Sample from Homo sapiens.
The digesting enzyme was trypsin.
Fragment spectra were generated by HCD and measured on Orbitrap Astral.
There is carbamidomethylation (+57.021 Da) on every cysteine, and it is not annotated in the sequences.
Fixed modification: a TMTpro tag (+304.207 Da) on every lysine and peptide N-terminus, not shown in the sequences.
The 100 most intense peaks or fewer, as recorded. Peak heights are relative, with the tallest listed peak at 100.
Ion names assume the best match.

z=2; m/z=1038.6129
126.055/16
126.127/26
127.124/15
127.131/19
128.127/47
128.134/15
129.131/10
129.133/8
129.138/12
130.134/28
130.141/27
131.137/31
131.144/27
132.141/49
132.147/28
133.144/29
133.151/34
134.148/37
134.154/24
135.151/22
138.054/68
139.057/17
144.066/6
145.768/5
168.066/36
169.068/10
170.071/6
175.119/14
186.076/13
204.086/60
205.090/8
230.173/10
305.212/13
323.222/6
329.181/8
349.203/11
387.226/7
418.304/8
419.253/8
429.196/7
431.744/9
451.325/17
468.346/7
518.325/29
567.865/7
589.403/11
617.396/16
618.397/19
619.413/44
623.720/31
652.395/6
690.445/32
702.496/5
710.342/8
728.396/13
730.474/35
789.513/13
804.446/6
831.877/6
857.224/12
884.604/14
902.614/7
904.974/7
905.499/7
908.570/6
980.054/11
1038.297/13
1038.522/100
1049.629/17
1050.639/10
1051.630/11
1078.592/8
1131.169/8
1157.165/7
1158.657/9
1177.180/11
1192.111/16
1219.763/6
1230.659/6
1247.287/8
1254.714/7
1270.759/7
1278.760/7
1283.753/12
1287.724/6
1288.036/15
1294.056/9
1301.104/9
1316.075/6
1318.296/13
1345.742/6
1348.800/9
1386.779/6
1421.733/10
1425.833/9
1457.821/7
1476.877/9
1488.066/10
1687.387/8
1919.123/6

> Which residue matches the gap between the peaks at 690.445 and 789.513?
It works out to 99.068, which fits valine (V) (residue mass 99.068).

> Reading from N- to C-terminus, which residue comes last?
Lysine, K.

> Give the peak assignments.
mz,ion
126.13,reporter
127.12,reporter
127.13,reporter
128.13,reporter
128.13,reporter
129.13,reporter
129.13,reporter
129.14,reporter
130.13,reporter
130.14,reporter
131.14,reporter
131.14,reporter
132.14,reporter
132.15,reporter
133.14,reporter
133.15,reporter
134.15,reporter
134.15,reporter
135.15,reporter
305.21,intact tag
419.25,b1
429.20,internal-PTET
451.33,y1
518.33,b2
589.40,a3
617.40,b3
619.41,y3
690.45,y4
730.47,b4
789.51,y5
1158.66,b8
1287.72,b9
1386.78,b10
1457.82,b11

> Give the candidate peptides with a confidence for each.
NVVLPTETEVAPAK - secure, 99%

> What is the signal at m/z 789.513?
Assignment for m/z 789.513: y5, i.e. the last 5 residues (VAPAK), charge 1+.

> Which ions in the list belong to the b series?
b1, b2, b3, b4, b8, b9, b10 and b11.

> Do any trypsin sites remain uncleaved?
None present.

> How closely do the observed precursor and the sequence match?
Calculated m/z 1038.6135 implies an error of -0.5 ppm.